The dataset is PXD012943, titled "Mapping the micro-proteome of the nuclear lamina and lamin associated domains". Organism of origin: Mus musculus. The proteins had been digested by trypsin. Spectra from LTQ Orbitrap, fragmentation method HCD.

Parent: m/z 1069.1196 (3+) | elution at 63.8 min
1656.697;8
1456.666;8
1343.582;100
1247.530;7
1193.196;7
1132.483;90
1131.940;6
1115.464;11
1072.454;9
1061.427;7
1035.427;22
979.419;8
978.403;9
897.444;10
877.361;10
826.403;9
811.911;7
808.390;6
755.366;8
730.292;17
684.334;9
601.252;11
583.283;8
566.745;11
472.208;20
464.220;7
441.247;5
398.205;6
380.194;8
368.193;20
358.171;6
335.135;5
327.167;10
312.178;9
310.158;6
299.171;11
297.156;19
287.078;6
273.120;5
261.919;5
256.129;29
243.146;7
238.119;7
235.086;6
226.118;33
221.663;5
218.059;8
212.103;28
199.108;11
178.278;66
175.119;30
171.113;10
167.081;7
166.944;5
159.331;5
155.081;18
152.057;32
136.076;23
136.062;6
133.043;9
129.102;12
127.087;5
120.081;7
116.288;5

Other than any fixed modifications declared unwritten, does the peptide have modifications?
Yes; carbamidomethylation on C18, carbamidomethylation on C20 and carbamidomethylation on C30.

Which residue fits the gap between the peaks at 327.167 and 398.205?
Gap: 71.038 | Match: alanine (A) | Residue mass: 71.037

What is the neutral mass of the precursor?
3204.337 Da; that is (m/z − 1.00728) times 3.

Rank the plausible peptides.
TPGAAASGAAAASEDGSC[Carbamidomethyl]GC[Carbamidomethyl]LPNPGTFEEC[Carbamidomethyl]HR
How sure: 0.99

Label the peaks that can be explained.
y1 (175.119), y2 (312.178), y3 (472.208), y4 (601.252), y5 (730.292), y6 (877.361), y7 (978.403), y8 (1035.427), y9 (1132.483), y9^2+ (566.745), y11 (1343.582), y12 (1456.666), b2 (199.108), b3 (256.129), b4 (327.167), b5 (398.205), b9 (684.334), b10 (755.366), b11 (826.403), b12 (897.444), y9-NH3 (1115.464), y14-NH3 (1656.697), b3-H2O (238.119), b5-H2O (380.194), b11-H2O (808.390), a2 (171.113), a4 (299.171), int. PG-CO (127.087), int. PG (155.081), int. PN (212.103), int. C[Carbamidomethyl]G (218.059), int. PGA (226.118), int. PGAA (297.156), int. PGAAA (368.193), immonium F (120.081), immonium C(cam) (133.043)

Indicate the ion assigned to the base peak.
Ion: y11. m/z: 1343.582. Corresponds to the last 11 residues (PNPGTFEECHR), charge 1+.

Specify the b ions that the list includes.
b2, b3, b4, b5, b9, b10, b11 and b12.

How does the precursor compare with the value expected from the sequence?
Taking 1069.1171 as the calculated m/z, the error equals +2.3 ppm.

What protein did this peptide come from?
Mitochondrial import receptor subunit TOM40 homolog (Tomm40, Q9QYA2), residues 57 to 88.